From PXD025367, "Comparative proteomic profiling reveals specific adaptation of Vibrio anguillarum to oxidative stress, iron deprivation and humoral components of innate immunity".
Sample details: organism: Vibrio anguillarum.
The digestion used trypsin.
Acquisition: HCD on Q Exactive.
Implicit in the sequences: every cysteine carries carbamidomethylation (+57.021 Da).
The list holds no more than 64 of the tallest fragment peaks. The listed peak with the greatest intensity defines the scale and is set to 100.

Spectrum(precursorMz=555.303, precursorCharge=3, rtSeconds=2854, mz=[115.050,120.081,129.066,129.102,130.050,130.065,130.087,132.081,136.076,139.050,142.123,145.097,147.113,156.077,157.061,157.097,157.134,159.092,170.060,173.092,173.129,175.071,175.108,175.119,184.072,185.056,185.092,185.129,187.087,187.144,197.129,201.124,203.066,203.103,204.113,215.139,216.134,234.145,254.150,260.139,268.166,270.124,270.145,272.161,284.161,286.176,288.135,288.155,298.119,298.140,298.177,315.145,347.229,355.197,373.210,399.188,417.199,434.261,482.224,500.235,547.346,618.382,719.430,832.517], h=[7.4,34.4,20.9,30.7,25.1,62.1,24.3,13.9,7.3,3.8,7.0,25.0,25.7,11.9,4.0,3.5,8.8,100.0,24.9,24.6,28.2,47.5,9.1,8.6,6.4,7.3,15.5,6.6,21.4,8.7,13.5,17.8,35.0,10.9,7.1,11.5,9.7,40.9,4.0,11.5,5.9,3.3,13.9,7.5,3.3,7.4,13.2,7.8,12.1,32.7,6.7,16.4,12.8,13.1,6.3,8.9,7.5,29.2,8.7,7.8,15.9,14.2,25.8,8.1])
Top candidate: DSITTWQITAISLSK
ID confidence: 99%
Cleavages seen: 10 of 14 | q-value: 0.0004 | Observed mass: 1662.887 Da | Residues the ladder does not order: D1-S2, I3-T4, T5-Q7
Fragment annotation: 129.10 -> y1-H2O, 130.09 -> y1-NH3, 145.10 -> int. TA-CO, 147.11 -> y1, 157.13 -> int. AI-CO, 159.09 -> W immonium, 173.09 -> int. TA, 173.13 -> int. SI-CO, 175.07 -> a2, 175.11 -> int. TT-CO, 185.06 -> b2-H2O, 185.09 -> int. TT-H2O, 185.13 -> int. AI, 187.14 -> int. IT-CO, 197.13 -> int. IT-H2O, 201.12 -> int. SI, 203.07 -> b2, 203.10 -> int. TT, 215.14 -> int. IT, 216.13 -> y2-H2O, 234.15 -> y2, 254.15 -> int. AIS-H2O, 260.14 -> int. TW-CO, 268.17 -> int. ITA-H2O, 270.12 -> int. TW-H2O, 272.16 -> int. AIS, 286.18 -> int. ITA, 288.14 -> int. TW, 288.16 -> a3, 298.14 -> b3-H2O, 315.15 -> int. WQ, 347.23 -> y3, 373.21 -> int. TAIS, 399.19 -> b4-H2O, 417.20 -> b4, 434.26 -> y4, 500.24 -> b5-H2O, 547.35 -> y5, 618.38 -> y6, 719.43 -> y7, 832.52 -> y8